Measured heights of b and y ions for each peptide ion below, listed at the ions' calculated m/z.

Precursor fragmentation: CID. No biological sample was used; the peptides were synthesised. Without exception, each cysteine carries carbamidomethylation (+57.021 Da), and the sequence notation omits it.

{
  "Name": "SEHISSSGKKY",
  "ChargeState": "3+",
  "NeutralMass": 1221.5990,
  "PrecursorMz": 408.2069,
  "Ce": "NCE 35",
  "peak_list": [[177.574,1,"b3^2"],[182.081,15,"y1"],[217.082,17,"b2"],[234.116,1,"b4^2"],[248.150,2,"y4^2"],[277.632,2,"b5^2"],[291.666,4,"y5^2"],[310.176,7,"y2"],[321.148,2,"b6^2"],[335.182,6,"y6^2"],[354.141,12,"b3"],[378.698,12,"y7^2"],[435.240,24,"y8^2"],[438.271,2,"y3"],[457.222,2,"b9^2"],[467.225,6,"b4"],[495.293,22,"y4"],[503.769,100,"y9^2"],[521.270,17,"b10^2"],[554.257,4,"b5"],[568.291,4,"y10^2"],[582.325,5,"y5"],[641.289,1,"b6"],[669.357,3,"y6"],[728.321,1,"b7"],[756.389,8,"y7"],[785.342,1,"b8"],[869.473,1,"y8"],[913.437,1,"b9"]]
}

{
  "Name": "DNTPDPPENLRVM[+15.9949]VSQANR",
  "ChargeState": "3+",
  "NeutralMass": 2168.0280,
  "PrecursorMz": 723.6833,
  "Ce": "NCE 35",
  "peak_list": [[230.077,4,"b2"],[288.148,1,"y5^2"],[289.162,1,"y2"],[331.125,10,"b3"],[360.199,1,"y3"],[411.200,1,"y7^2"],[428.178,1,"b4"],[460.735,1,"y8^2"],[488.258,1,"y4"],[538.785,5,"y9^2"],[543.205,25,"b5"],[575.290,2,"y5"],[595.327,1,"y10^2"],[625.294,1,"b11^2"],[640.257,1,"b6"],[652.349,5,"y11^2"],[674.358,2,"y6"],[674.828,1,"b12^2"],[716.870,1,"y12^2"],[737.310,1,"b7"],[748.346,1,"b13^2"],[765.396,3,"y13^2"],[813.923,73,"y14^2"],[821.393,1,"y7"],[841.396,1,"b15^2"],[866.353,1,"b8"],[871.436,4,"y15^2"],[905.425,1,"b16^2"],[919.963,100,"y16^2"],[920.462,100,"y8"],[970.486,3,"y17^2"],[980.396,1,"b9"],[997.965,1,"b18^2"],[1027.508,1,"y18^2"],[1076.563,1,"y9"],[1093.480,1,"b10"],[1249.581,1,"b11"]]
}

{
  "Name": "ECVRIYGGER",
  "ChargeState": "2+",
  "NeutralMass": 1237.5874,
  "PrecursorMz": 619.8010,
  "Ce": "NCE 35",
  "peak_list": [[175.119,5,"y1"],[290.081,7,"b2"],[291.138,1,"y5^2"],[304.162,3,"y2"],[361.183,7,"y3"],[389.149,3,"b3"],[411.202,3,"b6^2"],[418.204,28,"y4"],[425.730,4,"y7^2"],[439.713,3,"b7^2"],[468.224,3,"b8^2"],[475.264,17,"y8^2"],[545.250,21,"b4"],[555.280,100,"y9^2"],[581.268,72,"y5"],[658.334,9,"b5"],[694.352,46,"y6"],[821.397,13,"b6"],[850.453,4,"y7"],[878.419,7,"b7"],[935.440,13,"b8"],[949.521,1,"y8"],[1064.483,75,"b9"],[1109.552,3,"y9"]]
}

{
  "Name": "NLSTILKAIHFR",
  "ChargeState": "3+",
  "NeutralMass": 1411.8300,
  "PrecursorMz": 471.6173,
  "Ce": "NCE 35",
  "peak_list": [[161.597,1,"y2^2"],[175.119,1,"y1"],[228.134,13,"b2"],[230.127,2,"y3^2"],[286.669,1,"y4^2"],[315.166,2,"b3"],[322.187,4,"y2"],[386.235,2,"y6^2"],[416.214,2,"b4"],[442.777,5,"y7^2"],[459.246,9,"y3"],[499.319,5,"y8^2"],[529.298,1,"b5"],[546.332,2,"b10^2"],[549.843,21,"y9^2"],[572.330,1,"y4"],[593.359,100,"y10^2"],[642.382,2,"b6"],[643.367,3,"y5"],[649.901,8,"y11^2"],[770.477,1,"b7"],[771.462,1,"y6"],[841.514,1,"b8"],[884.547,1,"y7"],[954.598,1,"b9"]]
}

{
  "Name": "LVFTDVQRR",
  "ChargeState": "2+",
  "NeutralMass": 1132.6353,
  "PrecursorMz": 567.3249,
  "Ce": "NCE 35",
  "peak_list": [[175.119,10,"y1"],[213.160,12,"b2"],[279.677,43,"y4^2"],[331.220,2,"y2"],[337.191,4,"y5^2"],[360.228,4,"b3"],[387.714,5,"y6^2"],[459.279,4,"y3"],[461.249,35,"y7^2"],[461.276,35,"b4"],[480.269,2,"b8^2"],[510.783,12,"y8^2"],[558.347,100,"y4"],[576.303,4,"b5"],[673.374,5,"y5"],[675.371,2,"b6"],[774.422,4,"y6"],[803.430,1,"b7"],[921.490,6,"y7"],[959.531,22,"b8"],[1020.559,1,"y8"]]
}

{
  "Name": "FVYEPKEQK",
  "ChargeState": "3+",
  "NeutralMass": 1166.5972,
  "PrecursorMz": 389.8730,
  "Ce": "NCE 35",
  "peak_list": [[147.113,1,"y1"],[247.144,10,"b2"],[275.171,2,"y2"],[315.184,14,"y5^2"],[379.706,1,"y6^2"],[382.703,1,"b6^2"],[404.214,1,"y3"],[410.207,1,"b3"],[447.224,1,"b7^2"],[461.237,100,"y7^2"],[510.772,13,"y8^2"],[511.253,13,"b8^2"],[532.309,1,"y4"],[539.250,2,"b4"],[629.362,5,"y5"],[636.303,1,"b5"],[758.404,1,"y6"],[764.398,1,"b6"],[893.440,1,"b7"]]
}

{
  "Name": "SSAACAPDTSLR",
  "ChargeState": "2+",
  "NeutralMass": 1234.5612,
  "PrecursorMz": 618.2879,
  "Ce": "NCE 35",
  "peak_list": [[175.071,1,"b2"],[175.119,1,"y1"],[246.108,5,"b3"],[288.203,1,"y2"],[317.146,11,"b4"],[375.235,4,"y3"],[380.203,1,"y7^2"],[460.219,9,"y8^2"],[476.283,5,"y4"],[477.176,14,"b5"],[495.737,7,"y9^2"],[531.256,18,"y10^2"],[548.213,23,"b6"],[574.772,2,"y11^2"],[591.310,3,"y5"],[645.266,1,"b7"],[688.362,100,"y6"],[759.400,61,"y7"],[760.293,16,"b8"],[861.341,2,"b9"],[919.430,49,"y8"],[948.373,1,"b10"],[990.467,12,"y9"],[1061.457,4,"b11"],[1061.504,4,"y10"],[1148.536,1,"y11"]]
}

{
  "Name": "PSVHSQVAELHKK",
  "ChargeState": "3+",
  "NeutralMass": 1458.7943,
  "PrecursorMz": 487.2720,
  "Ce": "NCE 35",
  "peak_list": [[138.108,1,"y2^2"],[147.113,6,"y1"],[185.092,10,"b2"],[206.637,2,"y3^2"],[211.113,3,"b4^2"],[254.629,10,"b5^2"],[263.179,16,"y4^2"],[275.208,12,"y2"],[284.160,6,"b3"],[318.659,44,"b6^2"],[327.700,5,"y5^2"],[363.219,16,"y6^2"],[368.193,32,"b7^2"],[403.711,21,"b8^2"],[412.267,29,"y3"],[412.753,29,"y7^2"],[421.219,20,"b4"],[468.233,38,"b9^2"],[508.251,10,"b5"],[520.298,36,"y9^2"],[524.775,7,"b10^2"],[525.351,32,"y4"],[588.828,56,"y10^2"],[593.304,18,"b11^2"],[636.310,32,"b6"],[638.362,61,"y11^2"],[654.393,42,"y5"],[657.352,100,"b12^2"],[681.878,86,"y12^2"],[725.430,70,"y6"],[735.378,13,"b7"],[806.416,9,"b8"],[824.499,24,"y7"],[935.458,13,"b9"],[952.557,2,"y8"],[1039.589,6,"y9"],[1048.542,10,"b10"],[1176.648,1,"y10"],[1185.601,1,"b11"]]
}

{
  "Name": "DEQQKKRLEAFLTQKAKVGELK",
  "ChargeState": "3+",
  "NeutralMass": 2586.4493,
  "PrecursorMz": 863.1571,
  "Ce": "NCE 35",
  "peak_list": [[245.077,1,"b2"],[260.197,6,"y2"],[337.216,1,"y6^2"],[373.135,3,"b3"],[389.239,3,"y3"],[446.261,11,"y4"],[457.246,1,"b7^2"],[500.811,5,"y9^2"],[501.194,5,"b4"],[545.329,13,"y5"],[551.335,6,"y10^2"],[578.309,9,"b9^2"],[607.877,5,"y11^2"],[613.828,14,"b10^2"],[673.424,20,"y6"],[681.411,4,"y12^2"],[687.362,26,"b11^2"],[716.930,5,"y13^2"],[744.461,100,"y7"],[757.384,6,"b6"],[781.451,2,"y14^2"],[794.428,30,"b13^2"],[837.993,5,"y15^2"],[858.457,1,"b14^2"],[872.556,15,"y8"],[913.485,13,"b7"],[916.044,14,"y16^2"],[922.505,38,"b15^2"],[958.023,23,"b16^2"],[980.091,7,"y17^2"],[1000.615,12,"y9"],[1022.071,28,"b17^2"],[1026.569,6,"b8"],[1044.139,11,"y18^2"],[1071.605,24,"b18^2"],[1100.116,11,"b19^2"],[1101.663,33,"y10"],[1155.612,31,"b9"],[1164.637,93,"b20^2"],[1172.197,3,"y20^2"],[1214.747,11,"y11"],[1221.179,45,"b21^2"],[1226.649,6,"b10"],[1236.719,1,"y21^2"],[1361.815,3,"y12"],[1373.717,9,"b11"],[1432.852,4,"y13"],[1486.801,9,"b12"],[1561.895,1,"y14"],[1587.849,1,"b13"],[1674.979,1,"y15"],[1715.907,1,"b14"],[1915.040,1,"b16"]]
}

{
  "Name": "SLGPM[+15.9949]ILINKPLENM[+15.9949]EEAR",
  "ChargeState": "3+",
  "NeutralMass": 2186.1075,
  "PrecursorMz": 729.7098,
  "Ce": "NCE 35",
  "peak_list": [[246.156,7,"y2"],[258.145,1,"b3"],[326.142,1,"y5^2"],[355.198,1,"b4"],[375.199,3,"y3"],[383.163,3,"y6^2"],[447.685,2,"y7^2"],[502.233,3,"b5"],[504.227,5,"y8^2"],[504.241,5,"y4"],[542.315,2,"b10^2"],[552.753,16,"y9^2"],[590.842,2,"b11^2"],[615.317,12,"b6"],[616.801,16,"y10^2"],[647.384,3,"b12^2"],[651.277,6,"y5"],[673.822,26,"y11^2"],[765.320,7,"y6"],[768.926,1,"b14^2"],[786.906,86,"y13^2"],[841.485,6,"b8"],[842.444,5,"b15^2"],[843.448,40,"y14^2"],[894.362,5,"y7"],[906.965,2,"b16^2"],[916.966,7,"y15^2"],[955.528,4,"b9"],[965.492,21,"y16^2"],[971.487,9,"b17^2"],[994.003,100,"y17^2"],[1007.446,4,"y8"],[1050.545,1,"y18^2"],[1083.623,4,"b10"],[1104.499,23,"y9"],[1180.676,1,"b11"],[1232.594,1,"y10"],[1293.760,1,"b12"],[1346.637,1,"y11"],[1422.802,1,"b13"],[1459.721,1,"y12"],[1536.845,1,"b14"]]
}

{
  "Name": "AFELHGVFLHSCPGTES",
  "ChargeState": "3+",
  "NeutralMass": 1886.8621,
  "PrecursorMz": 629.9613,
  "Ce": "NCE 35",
  "peak_list": [[219.113,2,"b2"],[235.092,3,"y2"],[336.140,1,"y3"],[348.155,2,"b3"],[377.698,1,"b7^2"],[393.162,1,"y4"],[437.672,1,"y8^2"],[451.232,1,"b8^2"],[461.239,2,"b4"],[490.214,30,"y5"],[494.214,1,"y9^2"],[507.774,2,"b9^2"],[576.303,11,"b10^2"],[598.298,5,"b5"],[619.819,4,"b11^2"],[645.793,1,"y12^2"],[650.245,1,"y6"],[655.320,1,"b6"],[699.835,100,"b12^2"],[737.277,2,"y7"],[748.361,2,"b13^2"],[754.388,3,"b7"],[776.872,33,"b14^2"],[835.386,4,"y15^2"],[874.336,1,"y8"],[901.457,2,"b8"],[908.920,1,"y16^2"],[987.420,1,"y9"],[1014.541,1,"b9"],[1134.488,1,"y10"],[1151.600,1,"b10"],[1398.662,1,"b12"]]
}

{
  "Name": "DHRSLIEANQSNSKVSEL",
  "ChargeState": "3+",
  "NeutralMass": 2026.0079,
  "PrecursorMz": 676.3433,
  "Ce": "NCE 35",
  "peak_list": [[205.101,1,"b3^2"],[253.093,2,"b2"],[261.145,2,"y2"],[288.174,1,"y5^2"],[305.159,1,"b5^2"],[348.177,8,"y3"],[361.701,6,"b6^2"],[409.194,2,"b3"],[426.222,10,"b7^2"],[432.227,1,"y8^2"],[447.245,4,"y4"],[461.741,16,"b8^2"],[496.226,4,"b4"],[496.256,4,"y9^2"],[518.762,13,"b9^2"],[553.278,4,"y10^2"],[575.340,9,"y5"],[582.791,43,"b10^2"],[588.796,7,"y11^2"],[609.310,15,"b5"],[653.318,8,"y12^2"],[662.372,10,"y6"],[683.329,7,"b12^2"],[709.860,2,"y13^2"],[722.394,10,"b6"],[726.845,7,"b13^2"],[766.402,1,"y14^2"],[776.415,17,"y7"],[790.892,31,"b14^2"],[840.427,58,"b15^2"],[851.437,9,"b7"],[863.447,30,"y8"],[883.943,45,"b16^2"],[887.968,3,"y16^2"],[922.474,10,"b8"],[948.464,100,"b17^2"],[956.498,1,"y17^2"],[991.505,5,"y9"],[1036.517,5,"b9"],[1105.548,4,"y10"],[1164.576,1,"b10"],[1176.585,2,"y11"],[1251.608,1,"b11"],[1305.628,1,"y12"],[1365.651,1,"b12"],[1418.712,1,"y13"],[1452.683,1,"b13"],[1580.778,1,"b14"]]
}

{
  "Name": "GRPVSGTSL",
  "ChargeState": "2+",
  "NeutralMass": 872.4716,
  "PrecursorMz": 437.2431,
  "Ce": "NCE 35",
  "peak_list": [[132.102,30,"y1"],[205.629,1,"b4^2"],[214.130,22,"b2"],[219.134,63,"y2"],[249.145,1,"b5^2"],[277.656,1,"b6^2"],[311.183,1,"b3"],[320.182,6,"y3"],[328.180,10,"b7^2"],[371.696,97,"b8^2"],[377.203,7,"y4"],[410.251,71,"b4"],[464.235,27,"y5"],[497.283,17,"b5"],[554.305,11,"b6"],[563.304,1,"y6"],[655.352,100,"b7"],[660.356,38,"y7"],[742.384,79,"b8"],[816.457,1,"y8"]]
}